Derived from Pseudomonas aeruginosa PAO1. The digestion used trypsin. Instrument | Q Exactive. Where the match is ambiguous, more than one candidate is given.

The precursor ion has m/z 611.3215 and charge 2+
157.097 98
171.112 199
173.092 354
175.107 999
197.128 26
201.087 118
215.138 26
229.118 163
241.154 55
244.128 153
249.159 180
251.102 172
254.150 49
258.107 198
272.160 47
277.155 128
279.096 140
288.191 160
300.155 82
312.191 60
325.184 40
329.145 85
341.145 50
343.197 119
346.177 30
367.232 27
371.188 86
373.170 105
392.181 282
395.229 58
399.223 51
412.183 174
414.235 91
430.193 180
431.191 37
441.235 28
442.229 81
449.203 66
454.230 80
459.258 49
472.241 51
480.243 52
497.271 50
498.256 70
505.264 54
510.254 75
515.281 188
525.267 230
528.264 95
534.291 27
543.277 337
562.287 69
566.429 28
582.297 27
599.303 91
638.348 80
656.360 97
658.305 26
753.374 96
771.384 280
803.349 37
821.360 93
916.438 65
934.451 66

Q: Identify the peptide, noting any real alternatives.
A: TAAEGILDYLGV
Confidence: 0.99

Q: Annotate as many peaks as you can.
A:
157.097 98 y2-H2O
171.112 199 int GI
173.092 354 b2
175.107 999 y2
197.128 26 ?
201.087 118 int AE
215.138 26 ?
229.118 163 int LD
241.154 55 ?
244.128 153 b3
249.159 180 int YL-CO
251.102 172 int DY-CO
254.150 49 ?
258.107 198 int AEG
272.160 47 ?
277.155 128 int YL
279.096 140 int DY
288.191 160 y3
300.155 82 int EGI
312.191 60 ?
325.184 40 ?
329.145 85 int AAEG
341.145 50 ?
343.197 119 ?
346.177 30 ?
367.232 27 ?
371.188 86 ?
373.170 105 b4
392.181 282 int LDY
395.229 58 ?
399.223 51 int GILD
412.183 174 b5-H2O
414.235 91 ?
430.193 180 b5
431.191 37 ?
441.235 28 ?
442.229 81 ?
449.203 66 int DYLG
454.230 80 ?
459.258 49 ?
472.241 51 ?
480.243 52 ?
497.271 50 ?
498.256 70 ?
505.264 54 int ILDY
510.254 75 ?
515.281 188 a6
525.267 230 b6-H2O
528.264 95 ?
534.291 27 ?
543.277 337 b6
562.287 69 ?
566.429 28 ?
582.297 27 ?
599.303 91 ?
638.348 80 b7-H2O
656.360 97 b7
658.305 26 ?
753.374 96 b8-H2O
771.384 280 b8
803.349 37 ?
821.360 93 ?
916.438 65 b9-H2O
934.451 66 b9

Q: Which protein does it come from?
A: Glutamate synthase small chain (gltD, G3XD09), residues 466 to 477.

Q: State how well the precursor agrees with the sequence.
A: The calculated value is m/z 611.3217, and the resulting error is -0.3 ppm.

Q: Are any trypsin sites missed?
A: No, none.